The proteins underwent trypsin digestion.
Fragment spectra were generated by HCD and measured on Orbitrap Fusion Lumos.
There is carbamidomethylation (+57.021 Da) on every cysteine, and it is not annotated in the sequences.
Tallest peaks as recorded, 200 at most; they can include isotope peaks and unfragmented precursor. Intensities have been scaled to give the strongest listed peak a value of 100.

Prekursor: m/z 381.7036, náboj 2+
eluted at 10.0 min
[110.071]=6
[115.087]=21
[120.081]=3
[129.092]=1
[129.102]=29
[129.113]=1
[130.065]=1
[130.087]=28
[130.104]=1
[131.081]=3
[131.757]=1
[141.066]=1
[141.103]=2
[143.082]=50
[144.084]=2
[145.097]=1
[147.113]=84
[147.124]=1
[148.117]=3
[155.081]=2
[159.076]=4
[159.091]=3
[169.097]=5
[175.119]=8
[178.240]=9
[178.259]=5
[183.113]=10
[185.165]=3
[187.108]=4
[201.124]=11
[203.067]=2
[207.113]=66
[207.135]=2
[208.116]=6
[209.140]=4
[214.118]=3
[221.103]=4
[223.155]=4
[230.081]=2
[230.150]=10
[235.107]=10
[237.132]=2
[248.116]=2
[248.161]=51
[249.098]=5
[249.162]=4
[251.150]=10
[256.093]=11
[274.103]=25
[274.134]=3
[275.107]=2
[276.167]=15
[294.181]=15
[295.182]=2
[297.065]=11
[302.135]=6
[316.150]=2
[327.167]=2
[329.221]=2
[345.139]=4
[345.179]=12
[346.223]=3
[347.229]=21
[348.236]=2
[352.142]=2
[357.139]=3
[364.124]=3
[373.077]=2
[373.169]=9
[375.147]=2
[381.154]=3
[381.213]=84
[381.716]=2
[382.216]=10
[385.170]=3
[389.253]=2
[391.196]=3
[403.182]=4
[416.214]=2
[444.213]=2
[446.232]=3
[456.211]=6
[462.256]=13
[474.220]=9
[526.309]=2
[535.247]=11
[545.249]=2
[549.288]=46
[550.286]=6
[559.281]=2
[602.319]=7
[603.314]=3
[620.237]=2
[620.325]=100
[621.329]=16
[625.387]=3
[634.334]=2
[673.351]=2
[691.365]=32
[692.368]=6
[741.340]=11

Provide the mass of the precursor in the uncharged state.
That works out to 761.393 Da: (m/z − 1.00728) × 2.

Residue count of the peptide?
Length: 8 residues.

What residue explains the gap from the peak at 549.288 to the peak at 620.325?
Gap of 71.037 observed, consistent with residue mass 71.037 for alanine (A).

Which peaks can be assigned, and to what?
y1 +K = 147.11 | y2 +T = 248.16 | y3 +V = 347.23 | y4 +D = 462.26 | y5 +S = 549.29 | y6 +A = 620.33 | y7 +A = 691.37 | b2 +AA = 143.08 | b3 +A = 214.12 | y1-H2O = 129.10 | y1-NH3 = 130.09 | y2-H2O = 230.15 | y3-H2O = 329.22 | y6-H2O = 602.32 | y7-H2O = 673.35 | a2 = 115.09 | internal AS-CO = 131.08 | internal AS-H2O = 141.07 | internal AS = 159.08 | internal VT-H2O = 183.11 | internal VT = 201.12 | internal SD = 203.07 | internal ASD-H2O = 256.09 | internal ASD = 274.10 | internal SDV = 302.14 | internal DVT = 316.15 | internal AASD = 345.14 | internal ASDV = 373.17 | internal SDVT = 403.18 | b2 isotope = 144.08 | y1 isotope = 148.12 | y2 isotope = 249.16 | internal ASD isotope = 275.11 | y5 isotope = 550.29 | y6 isotope = 621.33 | y7 isotope = 692.37

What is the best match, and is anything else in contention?
AAASDVTK - confident

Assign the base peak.
For m/z 620.325, the assignment is y6: the last 6 residues (ASDVTK), charge 1+.